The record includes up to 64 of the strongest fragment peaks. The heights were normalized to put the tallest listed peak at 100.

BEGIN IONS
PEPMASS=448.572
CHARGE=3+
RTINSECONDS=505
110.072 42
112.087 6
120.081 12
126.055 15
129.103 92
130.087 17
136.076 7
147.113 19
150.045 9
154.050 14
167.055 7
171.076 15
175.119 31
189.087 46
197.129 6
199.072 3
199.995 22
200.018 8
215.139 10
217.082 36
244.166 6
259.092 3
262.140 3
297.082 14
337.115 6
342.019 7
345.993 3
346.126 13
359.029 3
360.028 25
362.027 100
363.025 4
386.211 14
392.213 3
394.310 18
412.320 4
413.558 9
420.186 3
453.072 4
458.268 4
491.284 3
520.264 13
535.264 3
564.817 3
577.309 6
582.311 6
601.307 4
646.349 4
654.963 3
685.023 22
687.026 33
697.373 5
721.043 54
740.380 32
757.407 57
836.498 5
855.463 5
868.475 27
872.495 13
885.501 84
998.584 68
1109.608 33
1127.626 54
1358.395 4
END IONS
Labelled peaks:
112.09 → imm. R-NH3
175.12 → y1
189.09 → a2
199.07 → b2-H2O
217.08 → b2
259.09 → internal EE
346.13 → b3
386.21 → y3
491.28 → y9-NH3++
582.31 → y5-NH3
740.38 → y7-NH3
757.41 → y7
868.48 → y8-NH3
885.50 → y8
998.58 → y9
1109.61 → y10-H2O
1127.63 → y10
Best hit: SEEIKGTGRPNR - firm, 99%
Mods: none; Chemical formula: C54H94N20O20; Calculated mass: 1342.6953 Da; Protein match: Dihydrolipoamide acetyltransferase component of pyruvate dehydrogenase complex (551631, A0A7M7R8J0); Residues: 333-344; Organism: Apis mellifera; Observed mass: 1342.694 Da; Order taken from the database: S1-E2, G6-R9, P10-N11

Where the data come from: Sample source (organism): Apis mellifera. Enzymatic digestion was performed using trypsin. Tandem mass spectra were obtained on Q Exactive.